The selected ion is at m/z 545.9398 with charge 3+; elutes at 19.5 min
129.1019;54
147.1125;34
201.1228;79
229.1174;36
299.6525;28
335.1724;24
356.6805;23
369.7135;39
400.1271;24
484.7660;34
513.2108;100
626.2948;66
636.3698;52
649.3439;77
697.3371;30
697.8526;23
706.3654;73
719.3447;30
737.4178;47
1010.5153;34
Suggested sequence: M[Oxidation]HDIIASDTFDKVK
Certainty: 0.99
Formula: C71H114N18O24S
Calculated mass: 1634.7974 Da
Explained intensity: 61%
Species: Escherichia coli
Measured neutral mass: 1634.798 Da
Cleavage: one end was not made by the enzyme
Stretches of unproven order: M1-D3, S7-D8, F10-V13
Peak assignments: {"147.1125": "y1", "636.3698": "y5", "737.4178": "y6", "1010.5153": "y9", "400.1271": "b3", "513.2108": "b4", "626.2948": "b5", "697.3371": "b6", "129.1019": "y1-H2O", "201.1228": "internal DI-CO", "229.1174": "internal DI"}

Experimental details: Sample from Escherichia coli. The digest was prepared with trypsin. Spectra were acquired on Orbitrap Astral.